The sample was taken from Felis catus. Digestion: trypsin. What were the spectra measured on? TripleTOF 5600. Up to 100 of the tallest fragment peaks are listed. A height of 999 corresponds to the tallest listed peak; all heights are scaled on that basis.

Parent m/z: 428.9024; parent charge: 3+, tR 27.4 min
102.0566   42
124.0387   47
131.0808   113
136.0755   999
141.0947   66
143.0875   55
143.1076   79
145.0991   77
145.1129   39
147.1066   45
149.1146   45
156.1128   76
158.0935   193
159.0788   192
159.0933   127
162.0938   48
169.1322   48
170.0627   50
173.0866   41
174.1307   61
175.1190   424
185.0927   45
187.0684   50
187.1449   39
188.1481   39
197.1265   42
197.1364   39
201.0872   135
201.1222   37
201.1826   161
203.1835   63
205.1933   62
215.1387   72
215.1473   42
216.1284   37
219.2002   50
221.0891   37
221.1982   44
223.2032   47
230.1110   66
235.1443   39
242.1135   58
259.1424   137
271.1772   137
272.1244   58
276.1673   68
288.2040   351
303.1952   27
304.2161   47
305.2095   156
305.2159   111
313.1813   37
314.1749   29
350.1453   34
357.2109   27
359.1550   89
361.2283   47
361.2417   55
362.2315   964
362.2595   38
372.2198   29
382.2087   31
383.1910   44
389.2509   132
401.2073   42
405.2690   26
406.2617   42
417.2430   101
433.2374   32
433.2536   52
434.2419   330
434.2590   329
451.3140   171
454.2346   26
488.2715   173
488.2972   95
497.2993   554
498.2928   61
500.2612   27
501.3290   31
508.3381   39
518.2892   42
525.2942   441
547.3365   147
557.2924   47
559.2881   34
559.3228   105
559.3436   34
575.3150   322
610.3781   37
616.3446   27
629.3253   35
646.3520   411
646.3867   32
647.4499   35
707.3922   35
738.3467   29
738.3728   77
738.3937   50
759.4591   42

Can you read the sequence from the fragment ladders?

The uncharged mass of the precursor at m/z 428.9024 (3+) is 1283.685 Da.

Reading the y ions from the C-terminus, with water plus a proton (19.018) as the start:
y1 175.1190: +156.1012 = R
y2 276.1673: +101.0483 = T
y3 389.2509: +113.0836 = L/I
y4 518.2892: +129.0383 = E
y5 575.3150: +57.0258 = G
y6 738.3728: +163.0578 = Y
What is left from the last y ion to MH+: 546.32 = a mass that would fit E + L/I, or N + Q, after taking off the terminal +304.21

Start at 1.007 (a proton) and follow the b series from the N-terminus:
b1 434.2590: +433.2517 = E with the terminal +304.21
b2 547.3365: +113.0775 = L/I

The matched peptide reads (itraq8)-ELYGEITR and has a calculated mass of 1283.703 Da. Note that the steps do not separate L from I.

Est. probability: 99%
Annotated peaks:
175.1190: y1
276.1673: y2
389.2509: y3
518.2892: y4
575.3150: y5
738.3728: y6
434.2590: b1
547.3365: b2
158.0935: y1-NH3
259.1424: y2-NH3
372.2198: y3-NH3
406.2617: a1
102.0566: imm. E
136.0755: imm. Y